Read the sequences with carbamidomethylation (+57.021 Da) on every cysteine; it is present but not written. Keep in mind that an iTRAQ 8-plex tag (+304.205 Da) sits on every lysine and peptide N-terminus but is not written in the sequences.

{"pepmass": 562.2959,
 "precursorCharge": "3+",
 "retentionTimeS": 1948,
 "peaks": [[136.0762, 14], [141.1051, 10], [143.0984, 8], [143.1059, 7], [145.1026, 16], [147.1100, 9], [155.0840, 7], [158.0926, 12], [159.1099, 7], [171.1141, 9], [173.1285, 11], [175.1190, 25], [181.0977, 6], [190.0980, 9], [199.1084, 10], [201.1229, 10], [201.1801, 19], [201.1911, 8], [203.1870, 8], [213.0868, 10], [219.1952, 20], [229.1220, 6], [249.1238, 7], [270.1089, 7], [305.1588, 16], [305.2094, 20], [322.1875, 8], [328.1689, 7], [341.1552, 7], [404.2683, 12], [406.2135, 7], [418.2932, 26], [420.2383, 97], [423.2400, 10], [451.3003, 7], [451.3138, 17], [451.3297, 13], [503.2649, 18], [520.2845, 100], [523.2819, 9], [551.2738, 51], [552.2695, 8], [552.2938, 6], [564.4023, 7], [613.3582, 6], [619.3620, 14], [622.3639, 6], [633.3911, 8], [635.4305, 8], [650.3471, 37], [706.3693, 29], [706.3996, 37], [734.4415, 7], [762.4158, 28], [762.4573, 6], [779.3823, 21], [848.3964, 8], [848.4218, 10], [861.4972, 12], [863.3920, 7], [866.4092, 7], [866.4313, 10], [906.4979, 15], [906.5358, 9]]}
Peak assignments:
175.1190: y1
322.1875: y2
423.2400: y3
520.2845: y4
619.3620: y5
706.3996: y6
906.4979: y8
420.2383: b1
551.2738: b2
650.3471: b3
779.3823: b4
866.4313: b5
158.0926: y1-NH3
305.1588: y2-NH3
406.2135: y3-NH3
503.2649: y4-NH3
848.4218: b5-H2O
523.2819: a2
622.3639: a3
171.1141: PT-CO internal
173.1285: SL-CO internal
181.0977: PT-H2O internal
199.1084: PT internal
201.1229: SL internal
249.1238: TF internal
ID: N[Deamidated]MVESLSVPTFR
Reliability: 99%
Molecular formula: C67[13C]7H121N18[15N]O23S | Monoisotopic mass: 1683.8809 Da | Cleavages seen: 11 of 11 | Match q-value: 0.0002 | Protein match: Dihydrolipoamide acetyltransferase component of pyruvate dehydrogenase complex (DS421_19g671500, A0A6B9VDK1) | Protein's organism: Arachis hypogaea | Order taken from the database: none

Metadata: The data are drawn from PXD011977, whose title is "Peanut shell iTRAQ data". The origin of the sample is Arachis hypogaea. Sample details: run type: fraction series; material: shell; extract: high-pH reversed-phase peptide fraction; itraq channels: mixed treatment conditions. Digestion protease: trypsin. The spectra were recorded on TripleTOF 5600.